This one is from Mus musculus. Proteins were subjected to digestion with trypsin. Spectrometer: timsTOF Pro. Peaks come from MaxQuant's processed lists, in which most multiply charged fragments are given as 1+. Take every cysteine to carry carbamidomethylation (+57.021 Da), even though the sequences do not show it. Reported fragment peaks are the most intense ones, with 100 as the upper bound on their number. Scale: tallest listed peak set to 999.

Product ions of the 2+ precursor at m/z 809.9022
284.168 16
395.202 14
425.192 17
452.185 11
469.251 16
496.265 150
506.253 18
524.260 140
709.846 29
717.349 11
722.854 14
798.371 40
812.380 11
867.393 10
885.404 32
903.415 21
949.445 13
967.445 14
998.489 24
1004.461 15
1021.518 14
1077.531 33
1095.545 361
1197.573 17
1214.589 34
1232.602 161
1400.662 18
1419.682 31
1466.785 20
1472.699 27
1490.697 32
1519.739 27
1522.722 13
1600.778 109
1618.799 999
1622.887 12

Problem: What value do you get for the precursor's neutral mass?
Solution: It comes to 1617.790 Da, via (m/z − 1.00728) × 2.

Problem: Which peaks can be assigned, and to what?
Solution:
y(2) 284.168
y(4) 469.251
y(7) 798.371
y(8) 885.404
y(9) 998.489
y(10) 1095.545
y(11) 1232.602
y(12) 2+ 709.846
y(13) 1519.739
b(4) 524.260
b(9) 1021.518
b(13) 1472.699
y(3)-NH3 395.202
y(8)-H2O 867.393
y(10)-H2O 1077.531
y(11)-H2O 1214.589
y(12)-H2O 1400.662
b(4)-H2O 506.253
a(4) 496.265
p 1618.799
int(TWH) 425.192

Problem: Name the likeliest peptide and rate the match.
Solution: VTWHPLSAEEGQHK, 99%